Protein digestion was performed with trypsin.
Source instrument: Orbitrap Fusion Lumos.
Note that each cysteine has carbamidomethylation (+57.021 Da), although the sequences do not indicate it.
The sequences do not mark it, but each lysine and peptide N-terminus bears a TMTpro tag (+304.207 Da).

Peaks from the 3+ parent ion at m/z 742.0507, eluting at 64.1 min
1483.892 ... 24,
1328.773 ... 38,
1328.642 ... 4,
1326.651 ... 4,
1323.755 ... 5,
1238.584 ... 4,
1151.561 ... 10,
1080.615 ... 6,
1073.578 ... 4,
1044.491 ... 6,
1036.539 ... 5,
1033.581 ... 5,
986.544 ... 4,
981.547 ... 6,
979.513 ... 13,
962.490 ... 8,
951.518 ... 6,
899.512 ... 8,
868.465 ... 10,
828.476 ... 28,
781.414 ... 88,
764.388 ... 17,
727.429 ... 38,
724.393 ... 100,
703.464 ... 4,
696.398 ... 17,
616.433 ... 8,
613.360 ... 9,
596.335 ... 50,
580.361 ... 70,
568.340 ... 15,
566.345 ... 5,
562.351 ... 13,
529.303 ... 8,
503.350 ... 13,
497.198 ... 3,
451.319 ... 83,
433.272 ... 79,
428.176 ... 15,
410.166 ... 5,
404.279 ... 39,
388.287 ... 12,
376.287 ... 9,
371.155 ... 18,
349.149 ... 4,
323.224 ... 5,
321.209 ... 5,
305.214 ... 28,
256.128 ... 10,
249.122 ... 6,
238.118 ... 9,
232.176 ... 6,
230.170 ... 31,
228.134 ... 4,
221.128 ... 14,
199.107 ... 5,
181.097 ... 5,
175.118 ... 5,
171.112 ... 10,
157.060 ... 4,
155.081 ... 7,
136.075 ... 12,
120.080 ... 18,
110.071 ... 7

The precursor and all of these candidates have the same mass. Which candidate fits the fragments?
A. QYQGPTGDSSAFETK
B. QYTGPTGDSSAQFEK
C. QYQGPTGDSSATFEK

Answer: C, QYQGPTGDSSATFEK. Matched fragment ions of the b and y series: 13 for A, 6 for B and 15 for C.

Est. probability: 99%
Marked peaks:
724.393,b3
781.414,b4
451.319,y1
433.272,b1
580.361,y2
596.335,b2
727.429,y3
828.476,y4
305.214,intact tag
120.080,imm. F
371.155,internal PTGD
696.398,a3
764.388,b4-17
568.340,a2
221.128,internal TF-28
979.513,b6
562.351,y2-18
136.075,imm. Y
256.128,internal GPT
171.112,internal PT-28
1151.561,b8
238.118,internal GPT-18
962.490,b6-17
899.512,y5
155.081,internal GP
249.122,internal TF
951.518,a6
199.107,internal PT
181.097,internal PT-18
1036.539,b7
986.544,y6
349.149,internal YQG
1238.584,b9
1073.578,y7
Probably mixed in: VVLSSQDK, charge 2, m/z 742.45; its peaks: b2 503.350, y2 566.345, b3 616.433, b4 703.464, y5 868.465, y6 981.547, b7 1033.581, y7 1080.615